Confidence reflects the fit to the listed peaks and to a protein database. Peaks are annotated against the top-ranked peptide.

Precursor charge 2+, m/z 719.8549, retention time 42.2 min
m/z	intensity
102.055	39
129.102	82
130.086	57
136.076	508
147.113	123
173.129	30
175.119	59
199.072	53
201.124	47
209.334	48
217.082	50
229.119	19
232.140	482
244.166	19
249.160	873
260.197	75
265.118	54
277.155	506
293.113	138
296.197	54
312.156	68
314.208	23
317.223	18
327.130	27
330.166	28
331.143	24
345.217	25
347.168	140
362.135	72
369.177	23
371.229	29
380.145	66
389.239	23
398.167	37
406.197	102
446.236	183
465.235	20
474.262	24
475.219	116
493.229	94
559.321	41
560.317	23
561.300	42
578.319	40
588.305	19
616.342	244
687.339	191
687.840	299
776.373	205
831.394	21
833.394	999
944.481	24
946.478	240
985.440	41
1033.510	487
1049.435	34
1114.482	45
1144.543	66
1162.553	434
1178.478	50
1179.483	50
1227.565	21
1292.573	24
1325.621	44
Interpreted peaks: 175.119 y1 +R, 232.140 y2 +G, 347.168 y3 +D, 446.236 y4 +V, 559.321 y5 +I, 616.342 y6 +G, 776.373 y7 +C(cam), 833.394 y8 +G, 946.478 y9 +L, 1033.510 y10 +S, 1162.553 y11 +E, 1325.621 y12 +Y, 277.155 b2 +LY, 406.197 b3 +E, 493.229 b4 +S, 1144.543 y11-H2O, 475.219 b4-H2O, 588.305 b5-H2O, 249.160 a2, 465.235 a4, 173.129 int(SL-CO), 199.072 int(ES-H2O), 201.124 int(SL), 217.082 int(ES), 265.118 int(YE-CO), 293.113 int(YE), 312.156 int(ESL-H2O), 330.166 int(ESL), 331.143 int(LGC(cam)), 362.135 int(YES-H2O), 380.145 int(YES), 102.055 Imm-E, 136.076 Imm-Y
Call: LYESLGC(cam)GIVDGR (confident, 99%)
Mods: carbamidomethylation on C7 | Monoisotopic mass: 1437.6922 Da | Precursor error: +2.1 ppm | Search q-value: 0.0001

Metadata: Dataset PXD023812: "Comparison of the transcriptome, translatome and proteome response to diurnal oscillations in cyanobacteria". Origin (species): Synechocystis sp. PCC 6803 substr. GT-I. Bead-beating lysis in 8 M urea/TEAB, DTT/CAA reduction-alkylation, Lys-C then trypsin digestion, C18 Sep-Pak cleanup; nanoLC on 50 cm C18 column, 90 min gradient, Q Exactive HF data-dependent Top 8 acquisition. Experimental condition: strain: PCC 6803 substrain GT-I; material: cells; medium: BG-11; setting: turbidostat photobioreactor, artificial day-night light regime, 7% CO2. The proteins were cleaved with trypsin. Which instrument and fragmentation? Q Exactive HF and HCD.